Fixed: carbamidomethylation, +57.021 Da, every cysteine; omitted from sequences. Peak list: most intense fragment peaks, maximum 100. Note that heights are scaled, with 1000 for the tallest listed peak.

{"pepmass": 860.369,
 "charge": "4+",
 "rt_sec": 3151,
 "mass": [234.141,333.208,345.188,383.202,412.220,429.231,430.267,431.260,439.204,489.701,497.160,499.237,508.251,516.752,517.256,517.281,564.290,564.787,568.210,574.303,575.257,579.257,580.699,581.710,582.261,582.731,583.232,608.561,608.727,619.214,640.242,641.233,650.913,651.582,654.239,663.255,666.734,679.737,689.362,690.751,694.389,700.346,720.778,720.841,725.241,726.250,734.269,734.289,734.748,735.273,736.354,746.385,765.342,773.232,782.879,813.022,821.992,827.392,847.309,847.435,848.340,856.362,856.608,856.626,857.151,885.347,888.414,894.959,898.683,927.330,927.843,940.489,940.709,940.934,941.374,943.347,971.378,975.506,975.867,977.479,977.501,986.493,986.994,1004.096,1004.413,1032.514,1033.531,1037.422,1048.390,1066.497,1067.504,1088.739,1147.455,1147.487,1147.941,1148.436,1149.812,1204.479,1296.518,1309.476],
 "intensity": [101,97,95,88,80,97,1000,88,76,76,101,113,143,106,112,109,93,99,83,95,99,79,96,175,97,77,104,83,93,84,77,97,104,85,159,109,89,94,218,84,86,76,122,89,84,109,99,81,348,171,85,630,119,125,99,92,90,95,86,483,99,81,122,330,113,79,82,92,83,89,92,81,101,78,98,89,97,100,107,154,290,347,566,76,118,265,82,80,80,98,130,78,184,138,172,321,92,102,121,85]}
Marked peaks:
234.14,y2 +SK
333.21,y3 +V
430.27,y4 +P
689.36,y6 +CV
345.19,y6++
746.39,y7 +G
847.44,y8 +T
975.51,y9 +Q
1032.51,y10 +G
516.75,y10++
986.49,y19++
1066.50,y20++ +C
773.23,b6
943.35,b8 +VA
580.70,b10++ +GC
654.24,b11++ +F
847.31,b14++ +CPE
975.87,b17++ +GTV
1147.46,b20++ +LDD
1296.52,b23++ +IGQ
508.25,y10-NH3++
564.29,y11-H2O++
564.79,y11-NH3++
736.35,y14-NH3++
977.48,y19-H2O++
725.24,b12-H2O++
517.26,y10++ isotope
986.99,y19++ isotope
Sequences that fit:
#1 ACEDHCVAGCFCPEGTVLDDIGQTGCVPVSK (almost certain)
Molecular formula: C140H220N40O51S5
Calculated mass: 3437.4455 Da
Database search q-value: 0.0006
Source protein: Mucin-5AC (MUC5AC, P98088)
Protein positions: 363-393

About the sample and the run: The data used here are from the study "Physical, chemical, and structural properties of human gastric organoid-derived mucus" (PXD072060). The study covers Homo sapiens and Sus scrofa domesticus. Proteins were digested with trypsin. Acquisition was done on Bruker Daltonics timsTOF series.